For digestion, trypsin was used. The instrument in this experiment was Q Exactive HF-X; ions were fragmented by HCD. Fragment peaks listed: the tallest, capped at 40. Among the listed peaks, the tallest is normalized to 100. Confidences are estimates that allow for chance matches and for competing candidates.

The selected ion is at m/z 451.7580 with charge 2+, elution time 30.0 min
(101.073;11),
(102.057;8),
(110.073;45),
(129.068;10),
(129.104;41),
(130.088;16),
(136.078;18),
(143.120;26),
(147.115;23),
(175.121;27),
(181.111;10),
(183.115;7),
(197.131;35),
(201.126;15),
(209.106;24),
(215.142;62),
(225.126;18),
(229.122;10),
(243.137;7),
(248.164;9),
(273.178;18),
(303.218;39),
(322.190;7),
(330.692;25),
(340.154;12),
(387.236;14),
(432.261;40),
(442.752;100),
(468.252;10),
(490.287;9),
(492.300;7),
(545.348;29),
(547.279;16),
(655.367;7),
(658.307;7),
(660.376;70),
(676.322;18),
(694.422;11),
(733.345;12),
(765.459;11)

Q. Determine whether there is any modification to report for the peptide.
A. No modification to report.

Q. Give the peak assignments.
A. y1 = 175.121; y2 = 303.218; y3 = 432.261; y4 = 545.348; y4²⁺ = 273.178; y5 = 660.376; y5²⁺ = 330.692; y6²⁺ = 387.236; b2 = 243.137; b2-H2O = 225.126; b3-H2O = 340.154; a1 = 102.057; a2 = 215.142; prec-H2O²⁺ = 442.752; LD-CO internal = 201.126; LD internal = 229.122

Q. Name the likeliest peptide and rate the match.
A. ELDLEKR
Estimated confidence: almost certain
Other possibilities: none close
Another precursor seems to contribute: HAIIGYTK, charge 2, m/z 451.77; its peaks: y1 = 147.115; b2 = 209.106; y2 = 248.164; b3 = 322.190; y4 = 468.252; b5 = 492.300; b6 = 655.367; y6 = 694.422; y7 = 765.459